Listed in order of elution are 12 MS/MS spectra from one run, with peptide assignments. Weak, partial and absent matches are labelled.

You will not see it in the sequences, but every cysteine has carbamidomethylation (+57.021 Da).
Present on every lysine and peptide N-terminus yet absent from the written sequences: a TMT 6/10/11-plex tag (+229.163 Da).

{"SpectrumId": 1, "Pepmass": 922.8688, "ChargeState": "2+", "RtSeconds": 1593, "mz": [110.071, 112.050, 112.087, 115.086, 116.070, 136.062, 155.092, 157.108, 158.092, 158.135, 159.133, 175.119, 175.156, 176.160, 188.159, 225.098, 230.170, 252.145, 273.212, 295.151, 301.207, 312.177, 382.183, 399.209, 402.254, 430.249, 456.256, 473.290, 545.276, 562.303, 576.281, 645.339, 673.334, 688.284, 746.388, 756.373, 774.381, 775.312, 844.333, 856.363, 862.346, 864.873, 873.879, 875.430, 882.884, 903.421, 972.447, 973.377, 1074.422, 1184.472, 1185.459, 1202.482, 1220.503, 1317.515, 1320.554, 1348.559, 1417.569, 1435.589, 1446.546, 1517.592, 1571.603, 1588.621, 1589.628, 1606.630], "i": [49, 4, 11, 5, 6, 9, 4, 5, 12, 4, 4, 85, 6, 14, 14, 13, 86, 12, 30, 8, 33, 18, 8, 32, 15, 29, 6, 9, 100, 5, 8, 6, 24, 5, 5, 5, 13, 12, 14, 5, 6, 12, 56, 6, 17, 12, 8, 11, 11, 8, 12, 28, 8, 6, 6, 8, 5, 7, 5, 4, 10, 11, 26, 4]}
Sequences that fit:
#1 AEDQTES[Phospho]SCESHR, very likely
Modifications: phosphorylation on S7 | Molecular formula: C65[13C]4H111N21[15N]O33PS | Backbone bonds with an ion: 11 of 12 | Source protein: Multiple myeloma tumor-associated protein 2 (MMTAG2, Q9BU76) | Residues the ladder does not order: C9-E10
Assignments:
110.071	immonium H
112.087	immonium R-NH3
157.108	y(1)-H2O
158.092	y(1)-NH3
175.119	y(1)
225.098	int SH
230.170	intact tag
273.212	a(1)
295.151	y(2)-NH3
301.207	b(1)
312.177	y(2)
382.183	y(3)-NH3
399.209	y(3)
402.254	a(2)
430.249	b(2)
545.276	b(3)
645.339	a(4)
673.334	b(4)
688.284	y(5)
746.388	a(5)
756.373	b(5)-H2O
774.381	b(5)
775.312	y(6)
844.333	y(7)-H3PO4
873.879	precursor-H3PO4++
875.430	a(6)
903.421	b(6)
972.447	b(7)-H3PO4
973.377	y(8)-H3PO4
1074.422	y(9)-H3PO4
1202.482	y(10)-H3PO4
1317.515	y(11)-H3PO4
1348.559	b(10)-H3PO4
1435.589	b(11)-H3PO4

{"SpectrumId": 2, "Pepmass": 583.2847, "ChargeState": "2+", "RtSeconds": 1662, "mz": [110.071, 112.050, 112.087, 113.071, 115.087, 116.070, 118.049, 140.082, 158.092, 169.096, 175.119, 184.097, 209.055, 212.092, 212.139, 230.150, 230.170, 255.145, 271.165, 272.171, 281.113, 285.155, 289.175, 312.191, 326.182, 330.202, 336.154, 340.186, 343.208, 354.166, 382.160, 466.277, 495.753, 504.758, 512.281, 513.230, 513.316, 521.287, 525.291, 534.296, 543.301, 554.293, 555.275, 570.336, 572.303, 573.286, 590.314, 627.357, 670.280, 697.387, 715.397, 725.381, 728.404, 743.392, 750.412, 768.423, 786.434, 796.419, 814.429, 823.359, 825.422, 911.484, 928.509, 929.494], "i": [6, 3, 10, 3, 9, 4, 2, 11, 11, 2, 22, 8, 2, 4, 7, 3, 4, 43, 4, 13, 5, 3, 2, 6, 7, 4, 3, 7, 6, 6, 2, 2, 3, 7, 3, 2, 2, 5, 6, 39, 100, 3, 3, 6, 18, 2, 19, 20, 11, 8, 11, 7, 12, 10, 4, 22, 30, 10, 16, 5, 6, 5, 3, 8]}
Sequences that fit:
#1 T[Phospho]M[Oxidation]PAPAPR, very likely
Modifications: phosphorylation on T1 and oxidation on M2 | Molecular formula: C44[13C]4H82N12[15N]O16PS | Backbone bonds with an ion: 3 of 7 | Source protein: Regulator of telomere elongation helicase 1 (RTEL1, Q9NZ71) | Residues the ladder does not order: T1-P5
Assignments:
112.087	immonium R-NH3
158.092	y(1)-NH3
175.119	y(1)
230.170	intact tag
255.145	y(2)-NH3
272.171	y(2)
326.182	y(3)-NH3
343.208	y(3)
534.296	precursor-H3PO4++
725.381	b(5)-H3PO4
796.419	b(6)-H3PO4
823.359	b(5)

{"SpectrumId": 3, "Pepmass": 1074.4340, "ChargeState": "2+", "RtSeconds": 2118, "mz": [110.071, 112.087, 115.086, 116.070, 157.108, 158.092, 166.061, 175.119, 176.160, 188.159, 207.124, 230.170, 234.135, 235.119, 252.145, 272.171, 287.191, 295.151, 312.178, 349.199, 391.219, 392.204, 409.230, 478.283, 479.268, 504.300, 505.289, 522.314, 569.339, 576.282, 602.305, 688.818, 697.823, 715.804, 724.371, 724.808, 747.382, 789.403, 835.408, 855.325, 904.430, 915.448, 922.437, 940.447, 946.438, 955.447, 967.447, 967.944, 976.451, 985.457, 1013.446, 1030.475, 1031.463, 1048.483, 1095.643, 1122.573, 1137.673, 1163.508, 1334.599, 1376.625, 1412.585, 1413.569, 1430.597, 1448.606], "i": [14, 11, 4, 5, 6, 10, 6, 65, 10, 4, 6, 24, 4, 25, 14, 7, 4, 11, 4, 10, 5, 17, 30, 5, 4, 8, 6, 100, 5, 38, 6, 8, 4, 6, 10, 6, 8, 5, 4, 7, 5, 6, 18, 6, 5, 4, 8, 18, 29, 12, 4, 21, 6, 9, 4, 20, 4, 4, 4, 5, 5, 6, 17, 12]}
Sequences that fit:
#1 GSSDGRGS[Phospho]DS[Phospho]ESDLPHR, toss-up
#2 GSSDGRGSDS[Phospho]ES[Phospho]DLPHR, long shot
#3 GSSDGRGS[Phospho]DSES[Phospho]DLPHR, long shot
These differ only in where the modification sits.
Source protein: LIM and calponin homology domains-containing protein 1 (LIMCH1, Q9UPQ0)
Assignments under the best match:
110.071	immonium H
112.087	immonium R-NH3
157.108	y(1)-H2O
158.092	y(1)-NH3
175.119	y(1)
207.124	int PH-CO
230.170	intact tag
235.119	int PH
287.191	b(1)
295.151	y(2)-NH3
312.178	y(2)
391.219	y(3)-H2O
392.204	y(3)-NH3
409.230	y(3)
504.300	y(4)-H2O
505.289	y(4)-NH3
522.314	y(4)
576.282	b(4)
724.371	y(6)
789.403	b(6)
835.408	y(7)-H2O
915.448	b(8)-H3PO4
922.437	y(8)-H3PO4
1030.475	b(9)-H3PO4

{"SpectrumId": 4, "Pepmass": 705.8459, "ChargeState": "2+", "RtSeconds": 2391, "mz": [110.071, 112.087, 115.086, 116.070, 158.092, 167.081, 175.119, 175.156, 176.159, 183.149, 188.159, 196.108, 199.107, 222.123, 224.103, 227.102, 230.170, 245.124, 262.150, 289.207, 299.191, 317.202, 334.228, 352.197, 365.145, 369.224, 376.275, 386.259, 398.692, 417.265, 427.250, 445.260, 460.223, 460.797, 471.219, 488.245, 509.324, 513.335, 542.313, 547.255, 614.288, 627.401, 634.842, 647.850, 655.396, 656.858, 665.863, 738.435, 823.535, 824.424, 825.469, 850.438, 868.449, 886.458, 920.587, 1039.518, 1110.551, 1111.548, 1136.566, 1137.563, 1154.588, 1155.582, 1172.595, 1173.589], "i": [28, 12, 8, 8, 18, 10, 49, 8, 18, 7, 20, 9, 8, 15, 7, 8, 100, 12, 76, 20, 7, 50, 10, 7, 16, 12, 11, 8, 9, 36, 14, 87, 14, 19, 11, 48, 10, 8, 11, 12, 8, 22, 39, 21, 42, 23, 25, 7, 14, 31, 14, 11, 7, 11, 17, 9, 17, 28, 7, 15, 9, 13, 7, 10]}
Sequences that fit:
#1 SQPLTS[Phospho]PESR, very likely
#2 SQPLT[Phospho]SPESR, long shot
These differ only in where the modification sits.
Modifications: phosphorylation on S6 | Molecular formula: C53[13C]4H97N15[15N]O23P | Backbone bonds with an ion: 7 of 9 | Source protein: Utrophin (UTRN, P46939) | Residues the ladder does not order: T5-S6, P7-E8
Assignments under the best match:
112.087	immonium R-NH3
158.092	y(1)-NH3
175.119	y(1)
199.107	int PE-CO
227.102	int PE
230.170	intact tag
245.124	y(2)-NH3
262.150	y(2)
289.207	a(1)
317.202	b(1)
417.265	a(2)
427.250	b(2)-H2O
445.260	b(2)
471.219	y(4)-NH3
488.245	y(4)
542.313	b(3)
627.401	a(4)
655.396	b(4)
656.858	precursor-H3PO4++
738.435	b(5)-H2O
825.469	b(6)-H3PO4
868.449	y(8)-H3PO4

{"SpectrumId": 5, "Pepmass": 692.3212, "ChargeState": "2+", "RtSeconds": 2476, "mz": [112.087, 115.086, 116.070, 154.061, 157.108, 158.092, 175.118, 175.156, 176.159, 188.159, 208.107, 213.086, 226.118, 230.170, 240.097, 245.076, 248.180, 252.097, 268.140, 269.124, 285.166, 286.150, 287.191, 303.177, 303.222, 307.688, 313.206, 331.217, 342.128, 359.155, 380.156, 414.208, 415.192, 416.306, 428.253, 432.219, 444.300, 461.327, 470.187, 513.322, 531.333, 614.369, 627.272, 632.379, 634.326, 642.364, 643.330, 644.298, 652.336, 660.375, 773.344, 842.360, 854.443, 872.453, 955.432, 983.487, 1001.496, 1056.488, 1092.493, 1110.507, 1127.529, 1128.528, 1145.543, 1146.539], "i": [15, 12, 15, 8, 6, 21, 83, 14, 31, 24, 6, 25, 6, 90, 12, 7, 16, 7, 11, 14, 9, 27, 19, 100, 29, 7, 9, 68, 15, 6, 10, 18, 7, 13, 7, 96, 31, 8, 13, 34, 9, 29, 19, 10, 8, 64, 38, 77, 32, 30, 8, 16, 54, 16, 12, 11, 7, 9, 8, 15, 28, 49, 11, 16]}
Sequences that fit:
#1 TIS[Phospho]EPDEQR, near certain
Modifications: phosphorylation on S3 | Molecular formula: C51[13C]4H92N14[15N]O24P | Backbone bonds with an ion: 7 of 8 | Source protein: Tight junction protein ZO-3 (TJP3, O95049) | Residues the ladder does not order: P5-D6
Assignments:
112.087	immonium R-NH3
157.108	y(1)-H2O
158.092	y(1)-NH3
175.118	y(1)
213.086	int PD
230.170	intact tag
245.076	int DE
285.166	y(2)-H2O
286.150	y(2)-NH3
303.177	y(2)
303.222	a(1)
331.217	b(1)
342.128	int EPD
414.208	y(3)-H2O
415.192	y(3)-NH3
416.306	a(2)
432.219	y(3)
444.300	b(2)
470.187	int PDEQ
513.322	b(3)-H3PO4
627.272	y(5)-NH3
642.364	b(4)-H3PO4
643.330	precursor-H3PO4++
644.298	y(5)
773.344	y(6)
842.360	y(7)-H3PO4
854.443	b(6)-H3PO4
983.487	b(7)-H3PO4

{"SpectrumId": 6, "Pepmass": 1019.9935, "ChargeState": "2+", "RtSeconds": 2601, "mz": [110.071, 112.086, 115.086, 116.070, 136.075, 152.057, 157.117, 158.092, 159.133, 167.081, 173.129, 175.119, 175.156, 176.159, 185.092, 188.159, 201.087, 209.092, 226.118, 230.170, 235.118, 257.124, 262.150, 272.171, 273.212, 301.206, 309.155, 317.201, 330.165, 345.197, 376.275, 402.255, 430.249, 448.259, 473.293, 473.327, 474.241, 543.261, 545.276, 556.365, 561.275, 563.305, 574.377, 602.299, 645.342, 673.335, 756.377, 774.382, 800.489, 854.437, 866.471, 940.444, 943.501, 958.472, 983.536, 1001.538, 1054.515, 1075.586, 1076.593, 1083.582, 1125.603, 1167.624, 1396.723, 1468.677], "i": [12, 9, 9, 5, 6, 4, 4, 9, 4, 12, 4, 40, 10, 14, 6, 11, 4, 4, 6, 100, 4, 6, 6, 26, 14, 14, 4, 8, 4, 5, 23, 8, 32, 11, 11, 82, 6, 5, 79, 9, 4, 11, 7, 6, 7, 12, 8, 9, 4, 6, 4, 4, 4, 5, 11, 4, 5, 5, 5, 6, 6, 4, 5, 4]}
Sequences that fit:
#1 AEDGATPS[Phospho]PSNETPK, toss-up
#2 AEDGATPSPS[Phospho]NETPK, long shot
#3 AEDGATPSPSNET[Phospho]PK, long shot
#4 AEDGAT[Phospho]PSPSNETPK, long shot
These differ only in where the modification sits.
Source protein: Myristoylated alanine-rich C-kinase substrate (MARCKS, P29966)
Assignments under the best match:
167.081	int PS-H2O
185.092	int PS
230.170	intact tag
273.212	a(1)
301.206	b(1)
376.275	y(1)
402.255	a(2)
430.249	b(2)
473.327	y(2)
545.276	b(3)
556.365	y(3)-H2O
574.377	y(3)
602.299	b(4)
645.342	a(5)
673.335	b(5)
756.377	b(6)-H2O
774.382	b(6)
983.536	y(7)-H2O
1001.538	y(7)
1167.624	y(9)-H3PO4
1396.723	y(12)-H3PO4
1468.677	b(13)-H3PO4

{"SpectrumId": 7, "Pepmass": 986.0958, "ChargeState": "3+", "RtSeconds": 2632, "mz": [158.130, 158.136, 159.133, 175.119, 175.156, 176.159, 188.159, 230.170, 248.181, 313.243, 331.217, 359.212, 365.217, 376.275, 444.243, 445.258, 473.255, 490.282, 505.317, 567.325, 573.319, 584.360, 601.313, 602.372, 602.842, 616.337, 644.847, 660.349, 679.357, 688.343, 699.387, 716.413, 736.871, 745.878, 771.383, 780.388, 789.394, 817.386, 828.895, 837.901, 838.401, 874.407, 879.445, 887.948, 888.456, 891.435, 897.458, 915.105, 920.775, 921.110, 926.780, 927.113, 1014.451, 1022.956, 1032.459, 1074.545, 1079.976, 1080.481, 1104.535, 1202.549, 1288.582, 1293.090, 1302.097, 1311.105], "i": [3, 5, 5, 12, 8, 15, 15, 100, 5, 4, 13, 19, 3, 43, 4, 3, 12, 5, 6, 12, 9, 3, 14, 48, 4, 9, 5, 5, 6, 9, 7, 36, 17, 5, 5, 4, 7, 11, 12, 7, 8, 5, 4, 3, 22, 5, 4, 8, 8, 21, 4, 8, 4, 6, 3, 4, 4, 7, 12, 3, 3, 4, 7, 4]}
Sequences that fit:
#1 ENQSEGKGS[Phospho]DSDS[Phospho]EGDNPEK, likely
#2 ENQSEGKGS[Phospho]DS[Phospho]DSEGDNPEK, long shot
These differ only in where the modification sits.
Source protein: Vacuolar protein sorting-associated protein 4A (VPS4A, Q9UN37)
Assignments under the best match:
230.170	intact tag
331.217	a(1)
359.212	b(1)
376.275	y(1)
445.258	a(2)
473.255	b(2)
505.317	y(2)
573.319	a(3)
584.360	y(3)-H2O
601.313	b(3)
602.372	y(3)
616.337	b(7)++
644.847	b(8)++
660.349	a(4)
679.357	b(9)-H3PO4++
688.343	b(4)
699.387	y(4)-NH3
716.413	y(4)
736.871	b(10)-H3PO4++
780.388	b(11)-H3PO4++
789.394	a(5)
817.386	b(5)
837.901	b(12)-H3PO4++
838.401	b(12)-H3PO4++ isotope
874.407	b(6)
888.456	y(6)
1288.582	y(10)-H3PO4

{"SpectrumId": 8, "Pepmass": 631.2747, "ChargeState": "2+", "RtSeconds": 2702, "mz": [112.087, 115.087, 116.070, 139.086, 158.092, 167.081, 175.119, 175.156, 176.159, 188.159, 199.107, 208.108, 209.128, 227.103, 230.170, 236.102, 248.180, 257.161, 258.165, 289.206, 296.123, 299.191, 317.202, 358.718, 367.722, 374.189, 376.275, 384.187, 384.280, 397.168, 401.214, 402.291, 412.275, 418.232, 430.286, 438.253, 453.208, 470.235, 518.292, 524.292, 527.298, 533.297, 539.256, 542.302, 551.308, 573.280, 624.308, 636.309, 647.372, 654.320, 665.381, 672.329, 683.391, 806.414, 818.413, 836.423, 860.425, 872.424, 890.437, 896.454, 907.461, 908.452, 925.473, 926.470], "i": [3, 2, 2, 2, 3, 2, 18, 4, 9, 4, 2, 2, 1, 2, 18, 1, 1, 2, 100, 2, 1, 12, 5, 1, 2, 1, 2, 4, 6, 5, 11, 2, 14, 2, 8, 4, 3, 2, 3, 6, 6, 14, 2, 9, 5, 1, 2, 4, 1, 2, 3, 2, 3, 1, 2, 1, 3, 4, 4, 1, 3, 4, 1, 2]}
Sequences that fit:
#1 S[Phospho]LPSS[Phospho]PER, very likely
#2 SLPS[Phospho]S[Phospho]PER, long shot
These differ only in where the modification sits.
Modifications: phosphorylation on S1 and phosphorylation on S5 | Molecular formula: C44[13C]4H83N12[15N]O22P2 | Backbone bonds with an ion: 3 of 7 | Source protein: Protein phosphatase 1 regulatory subunit 3D (PPP1R3D, O95685) | Residues the ladder does not order: L2-S5, P6-E7
Assignments under the best match:
112.087	immonium R-NH3
158.092	y(1)-NH3
175.119	y(1)
230.170	intact tag
384.187	y(3)-NH3
397.168	b(1)
401.214	y(3)
412.275	b(2)-H3PO4
470.235	y(4)-H3PO4
654.320	y(6)-H3PO4
860.425	b(6)-H3PO4

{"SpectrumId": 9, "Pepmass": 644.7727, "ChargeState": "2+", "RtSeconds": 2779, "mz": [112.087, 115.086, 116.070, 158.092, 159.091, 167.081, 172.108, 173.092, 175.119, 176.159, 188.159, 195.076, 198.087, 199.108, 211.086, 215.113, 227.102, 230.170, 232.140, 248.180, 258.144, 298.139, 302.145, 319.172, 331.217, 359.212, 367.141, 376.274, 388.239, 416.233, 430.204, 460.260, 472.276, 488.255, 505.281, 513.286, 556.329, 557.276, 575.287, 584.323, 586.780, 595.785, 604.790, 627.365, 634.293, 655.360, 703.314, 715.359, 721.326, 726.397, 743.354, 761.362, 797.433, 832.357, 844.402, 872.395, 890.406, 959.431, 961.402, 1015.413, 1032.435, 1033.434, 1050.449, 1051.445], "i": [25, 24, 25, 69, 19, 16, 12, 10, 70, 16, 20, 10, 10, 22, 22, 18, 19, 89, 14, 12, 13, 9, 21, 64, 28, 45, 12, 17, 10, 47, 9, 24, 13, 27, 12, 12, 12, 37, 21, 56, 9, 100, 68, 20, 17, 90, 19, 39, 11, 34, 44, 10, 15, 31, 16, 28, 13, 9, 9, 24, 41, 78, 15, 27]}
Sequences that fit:
#1 EES[Phospho]WESGR, very likely
Modifications: phosphorylation on S3 | Molecular formula: C48[13C]4H79N13[15N]O22P | Backbone bonds with an ion: 6 of 7 | Source protein: Putative RNA-binding protein Luc7-like 1 (LUC7L, Q9NQ29) | Residues the ladder does not order: W4-E5
Assignments:
112.087	immonium R-NH3
158.092	y(1)-NH3
159.091	immonium W
175.119	y(1)
215.113	y(2)-NH3
230.170	intact tag
232.140	y(2)
302.145	y(3)-NH3
319.172	y(3)
331.217	a(1)
359.212	b(1)
430.204	y(4)-H2O
460.260	a(2)
488.255	b(2)
557.276	b(3)-H3PO4
595.785	precursor-H3PO4++
634.293	y(5)
703.314	y(6)-H3PO4
743.354	b(4)-H3PO4
832.357	y(7)-H3PO4
872.395	b(5)-H3PO4
959.431	b(6)-H3PO4

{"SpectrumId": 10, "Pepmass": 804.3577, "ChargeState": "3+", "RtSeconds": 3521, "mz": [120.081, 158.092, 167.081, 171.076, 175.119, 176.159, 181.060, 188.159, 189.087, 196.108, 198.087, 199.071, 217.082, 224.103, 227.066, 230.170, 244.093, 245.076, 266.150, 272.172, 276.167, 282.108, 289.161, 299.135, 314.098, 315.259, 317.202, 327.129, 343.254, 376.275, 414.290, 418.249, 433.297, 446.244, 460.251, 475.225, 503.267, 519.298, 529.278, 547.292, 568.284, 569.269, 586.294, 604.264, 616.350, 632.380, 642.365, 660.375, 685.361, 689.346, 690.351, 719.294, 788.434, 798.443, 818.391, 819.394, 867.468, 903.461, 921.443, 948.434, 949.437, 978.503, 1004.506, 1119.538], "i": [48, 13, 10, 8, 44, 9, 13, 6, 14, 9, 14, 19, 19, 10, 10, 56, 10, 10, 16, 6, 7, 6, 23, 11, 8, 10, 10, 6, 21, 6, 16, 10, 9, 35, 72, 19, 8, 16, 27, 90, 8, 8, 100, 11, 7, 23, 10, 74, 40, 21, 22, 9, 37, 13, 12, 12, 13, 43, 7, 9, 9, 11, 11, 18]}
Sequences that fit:
#1 SETIQDTDTQS[Phospho]LVGS[Phospho]PSTR, likely
#2 SETIQDTDT[Phospho]QSLVGS[Phospho]PSTR, long shot
These differ only in where the modification sits.
Source protein: Rho guanine nucleotide exchange factor 12 (ARHGEF12, Q9NZN5)
Assignments under the best match:
158.092	y(1)-NH3
171.076	int ST-H2O
175.119	y(1)
189.087	int ST
199.071	int DT-H2O
217.082	int DT
230.170	intact tag
244.093	int QD
276.167	y(2)
317.202	b(1)
418.249	a(2)
446.244	b(2)
460.251	y(4)
519.298	a(3)
529.278	b(3)-H2O
547.292	b(3)
586.294	y(6)-H3PO4
632.380	a(4)
642.365	b(4)-H2O
660.375	b(4)
685.361	y(7)-H3PO4
788.434	b(5)
798.443	y(8)-H3PO4
903.461	b(6)
1004.506	b(7)
1119.538	b(8)

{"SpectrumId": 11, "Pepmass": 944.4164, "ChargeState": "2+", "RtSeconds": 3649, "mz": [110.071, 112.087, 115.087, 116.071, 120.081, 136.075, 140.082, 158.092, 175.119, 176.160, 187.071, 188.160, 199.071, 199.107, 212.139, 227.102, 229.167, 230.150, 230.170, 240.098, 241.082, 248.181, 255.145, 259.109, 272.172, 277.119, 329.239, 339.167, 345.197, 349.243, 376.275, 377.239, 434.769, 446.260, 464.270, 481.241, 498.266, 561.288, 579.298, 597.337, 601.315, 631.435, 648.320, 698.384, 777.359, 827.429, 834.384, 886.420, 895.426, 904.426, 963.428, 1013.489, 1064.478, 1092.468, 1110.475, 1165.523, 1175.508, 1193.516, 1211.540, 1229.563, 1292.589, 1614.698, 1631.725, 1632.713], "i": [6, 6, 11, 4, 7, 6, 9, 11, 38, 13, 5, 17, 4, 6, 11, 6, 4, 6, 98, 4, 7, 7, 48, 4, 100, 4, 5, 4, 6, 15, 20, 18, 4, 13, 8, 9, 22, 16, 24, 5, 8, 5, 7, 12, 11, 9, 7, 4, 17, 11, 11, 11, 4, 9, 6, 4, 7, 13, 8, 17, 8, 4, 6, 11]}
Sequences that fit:
#1 FSDS[Phospho]EGEETVPEPR, very likely
#2 FS[Phospho]DSEGEETVPEPR, long shot
These differ only in where the modification sits.
Modifications: phosphorylation on S4 | Molecular formula: C74[13C]4H120N18[15N]O33P | Backbone bonds with an ion: 10 of 13 | Source protein: Battenin (CLN3, Q13286) | Residues the ladder does not order: S4-E5, G6-E7, P11-E12
Assignments under the best match:
112.087	immonium R-NH3
120.081	immonium F
158.092	y(1)-NH3
175.119	y(1)
187.071	int EG
199.107	int PE-CO
227.102	int PE
230.170	intact tag
255.145	y(2)-NH3
272.172	y(2)
349.243	a(1)
377.239	b(1)
446.260	b(2)-H2O
464.270	b(2)
481.241	y(4)-NH3
498.266	y(4)
561.288	b(3)-H2O
579.298	b(3)
597.337	y(5)
648.320	b(4)-H3PO4
698.384	y(6)
777.359	b(5)-H3PO4
827.429	y(7)
834.384	b(6)-H3PO4
895.426	precursor-H3PO4++
963.428	b(7)-H3PO4
1013.489	y(9)
1092.468	b(8)-H3PO4
1193.516	b(9)-H3PO4
1292.589	b(10)-H3PO4

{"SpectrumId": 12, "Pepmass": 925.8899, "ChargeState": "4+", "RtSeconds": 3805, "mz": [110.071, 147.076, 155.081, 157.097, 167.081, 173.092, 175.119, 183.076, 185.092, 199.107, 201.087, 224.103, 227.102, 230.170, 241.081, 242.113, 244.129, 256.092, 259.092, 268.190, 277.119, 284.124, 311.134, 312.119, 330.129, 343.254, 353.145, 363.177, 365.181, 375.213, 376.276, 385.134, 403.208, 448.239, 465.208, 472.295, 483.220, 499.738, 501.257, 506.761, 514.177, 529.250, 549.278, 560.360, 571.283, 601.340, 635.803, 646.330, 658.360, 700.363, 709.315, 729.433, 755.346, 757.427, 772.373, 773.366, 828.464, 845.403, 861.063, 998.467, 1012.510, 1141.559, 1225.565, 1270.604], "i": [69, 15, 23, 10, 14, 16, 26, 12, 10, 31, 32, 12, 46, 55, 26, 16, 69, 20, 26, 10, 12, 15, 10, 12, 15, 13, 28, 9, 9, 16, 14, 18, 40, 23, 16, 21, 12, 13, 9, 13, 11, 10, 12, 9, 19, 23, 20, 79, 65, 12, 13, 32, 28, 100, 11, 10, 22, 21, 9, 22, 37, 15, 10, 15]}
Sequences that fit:
#1 LEEGVAS[Phospho]DEEAEEAQPGSGPSPEPEGS[Phospho]PPAHPQ, very likely
Modifications: phosphorylation on S7 and phosphorylation on S27 | Molecular formula: C146[13C]4H229N38[15N]O66P2 | Backbone bonds with an ion: 10 of 32 | Source protein: Myosin-14 (MYH14, Q7Z406) | Residues the ladder does not order: S7-S27, P29-H31
Assignments:
110.071	immonium H
147.076	y(1)
155.081	int PG
157.097	int GV
167.081	int PS-H2O
173.092	int EA-CO
183.076	int EA-H2O
185.092	int PS
201.087	int EA
224.103	int PGS-H2O
227.102	y(2)-NH3
230.170	intact tag
241.081	int EE-H2O
242.113	int PGS
244.129	y(2)
259.092	int EE
284.124	int PEG
312.119	int EEA-H2O
330.129	int EEA
343.254	b(1)
363.177	y(3)-H2O
403.208	int PPAH
472.295	b(2)
483.220	int PGSGPS
499.738	y(10)-H3PO4++
549.278	y(5)
601.340	b(3)
646.330	y(6)
658.360	b(4)
729.433	a(5)
757.427	b(5)
772.373	y(8)-H3PO4
828.464	b(6)
998.467	y(10)-H3PO4
1012.510	b(8)-H3PO4
1141.559	b(9)-H3PO4
1270.604	b(10)-H3PO4

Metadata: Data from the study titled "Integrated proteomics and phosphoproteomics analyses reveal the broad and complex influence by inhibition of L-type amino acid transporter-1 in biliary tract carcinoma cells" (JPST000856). In terms of species, the sample is from Homo sapiens. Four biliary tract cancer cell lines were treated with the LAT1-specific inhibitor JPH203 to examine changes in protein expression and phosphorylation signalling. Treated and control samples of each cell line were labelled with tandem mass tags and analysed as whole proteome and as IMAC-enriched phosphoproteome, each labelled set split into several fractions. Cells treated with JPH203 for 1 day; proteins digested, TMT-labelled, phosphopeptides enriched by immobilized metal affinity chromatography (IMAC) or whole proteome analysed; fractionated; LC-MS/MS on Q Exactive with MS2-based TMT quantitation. Digestion enzyme: trypsin. Recorded on Q Exactive.